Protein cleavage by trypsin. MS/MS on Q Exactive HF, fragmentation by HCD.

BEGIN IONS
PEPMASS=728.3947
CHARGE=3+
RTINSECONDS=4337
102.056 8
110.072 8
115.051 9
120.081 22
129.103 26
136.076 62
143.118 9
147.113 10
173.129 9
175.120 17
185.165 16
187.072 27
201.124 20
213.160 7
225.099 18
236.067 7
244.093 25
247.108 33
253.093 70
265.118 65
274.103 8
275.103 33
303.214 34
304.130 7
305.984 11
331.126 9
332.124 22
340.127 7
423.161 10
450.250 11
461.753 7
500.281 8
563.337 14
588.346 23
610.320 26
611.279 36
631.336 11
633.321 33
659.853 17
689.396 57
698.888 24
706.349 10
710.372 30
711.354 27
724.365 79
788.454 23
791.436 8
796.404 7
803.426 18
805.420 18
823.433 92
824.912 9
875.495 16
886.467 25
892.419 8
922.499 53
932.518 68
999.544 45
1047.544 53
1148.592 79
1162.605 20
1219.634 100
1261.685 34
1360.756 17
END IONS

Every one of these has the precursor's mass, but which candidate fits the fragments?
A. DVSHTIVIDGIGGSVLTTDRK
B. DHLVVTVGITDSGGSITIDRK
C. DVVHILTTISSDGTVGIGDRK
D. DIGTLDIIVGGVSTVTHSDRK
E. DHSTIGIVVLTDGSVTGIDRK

E, namely DHSTIGIVVLTDGSVTGIDRK. Count of matched b and y ions: 3 for A, 5 for B, 3 for C, 3 for D and 18 for E.

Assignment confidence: 99%
Peaks accounted for: 110.072: H immonium, 129.103: y1-H2O, 147.113: y1, 173.129: internal VT-CO, 185.165: internal IV-CO, 201.124: internal VT, 213.160: internal IV, 225.099: a2, 253.093: b2, 274.103: internal TDG, 303.214: y2, 340.127: b3, 423.161: b4-H2O, 461.753: b9++, 588.346: y5, 611.279: b6, 631.336: y12++, 689.396: y6, 706.349: b7-H2O, 724.365: b7, 805.420: b8-H2O, 823.433: b8, 875.495: y8, 922.499: b9, 932.518: y9, 1047.544: y10, 1148.592: y11, 1261.685: y12, 1360.756: y13